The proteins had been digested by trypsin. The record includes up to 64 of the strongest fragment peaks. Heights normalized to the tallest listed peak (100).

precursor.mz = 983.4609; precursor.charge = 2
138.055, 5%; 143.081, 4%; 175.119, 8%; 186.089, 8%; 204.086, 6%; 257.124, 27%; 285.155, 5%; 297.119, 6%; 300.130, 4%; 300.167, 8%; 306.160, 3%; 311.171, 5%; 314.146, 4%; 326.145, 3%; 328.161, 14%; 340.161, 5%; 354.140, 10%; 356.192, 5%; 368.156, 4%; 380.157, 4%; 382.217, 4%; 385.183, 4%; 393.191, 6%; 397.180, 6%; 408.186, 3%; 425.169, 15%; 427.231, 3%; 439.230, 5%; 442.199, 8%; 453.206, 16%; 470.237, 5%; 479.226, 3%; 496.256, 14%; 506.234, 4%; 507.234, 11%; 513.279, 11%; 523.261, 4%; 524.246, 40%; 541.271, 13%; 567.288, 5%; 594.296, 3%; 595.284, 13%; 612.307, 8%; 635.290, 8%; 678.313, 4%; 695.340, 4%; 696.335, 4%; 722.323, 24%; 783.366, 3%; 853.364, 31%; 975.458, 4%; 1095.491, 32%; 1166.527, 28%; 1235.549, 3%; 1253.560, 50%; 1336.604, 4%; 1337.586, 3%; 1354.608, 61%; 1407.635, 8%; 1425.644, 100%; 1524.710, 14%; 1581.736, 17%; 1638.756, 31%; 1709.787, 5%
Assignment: AANAGGVATSALEMSQNSMR 99%
Modified residues: none
Formula: C77H132N26O30S2
Error: +1.4 ppm
Intensity explained: 82%
Bond coverage: 17 of 19
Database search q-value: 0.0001
Neutral mass: 1964.907 Da
Order not fixed by the main ion series: L12-E13
Annotated peaks:
b2+: 143.081
y1+: 175.119
internal AN: 186.089
b3+: 257.124
internal AGGV: 285.155
internal NAGG: 300.130
a4+: 300.167
y2+: 306.160
internal ANAG: 314.146
b4+: 328.161
b5-NH3+: 368.156
b5+: 385.183
y3+: 393.191
b6+: 442.199
y4+: 507.234
a7+: 513.279
b7-H2O+: 523.261
b7-NH3+: 524.246
b7+: 541.271
b8-H2O+: 594.296
b8-NH3+: 595.284
b8+: 612.307
y5+: 635.290
b9-H2O+: 695.340
b9-NH3+: 696.335
y6+: 722.323
b10-NH3+: 783.366
y7+: 853.364
y9+: 1095.491
y10+: 1166.527
y11-H2O+: 1235.549
y11+: 1253.560
y12-H2O+: 1336.604
y12-NH3+: 1337.586
y12+: 1354.608
y13-H2O+: 1407.635
y13+: 1425.644
y14+: 1524.710
y15+: 1581.736
y16+: 1638.756
y17+: 1709.787